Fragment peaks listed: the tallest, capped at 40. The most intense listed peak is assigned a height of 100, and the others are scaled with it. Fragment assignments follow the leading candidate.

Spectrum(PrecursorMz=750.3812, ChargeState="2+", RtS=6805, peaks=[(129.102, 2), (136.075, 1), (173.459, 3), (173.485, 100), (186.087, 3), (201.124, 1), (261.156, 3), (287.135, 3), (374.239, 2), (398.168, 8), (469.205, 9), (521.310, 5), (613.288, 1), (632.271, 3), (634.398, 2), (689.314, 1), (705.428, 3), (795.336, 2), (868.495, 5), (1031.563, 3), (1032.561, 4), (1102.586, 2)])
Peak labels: b5 = 469.205; b4 = 398.168; y4 = 521.310; y7 = 868.495; y8 M+1 = 1032.561; y6 = 705.428; y2 = 261.156; int TGQ = 287.135; y8 = 1031.563; b6 = 632.271; y9 = 1102.586; y3 = 374.239; y5 = 634.398; y1-18 = 129.102; b7 = 795.336; imm(Y) = 136.075
Possible sequences:
- [Gln->pyro-Glu]-QTGQAYYAIFLNK 99%
Molecular formula: C71H102N16O20 | Explained intensity: 34% | Bonds covered: 8 of 12 | Neutral mass: 1498.748 Da | Residues whose order the peaks leave open: Q1-Q4, N12-K13

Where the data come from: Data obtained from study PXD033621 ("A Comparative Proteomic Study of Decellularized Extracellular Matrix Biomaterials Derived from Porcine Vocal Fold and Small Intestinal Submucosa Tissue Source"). Sample origin: Sus scrofa. Proteins were proteolysed with trypsin. Mass spectrometer used: Orbitrap Fusion.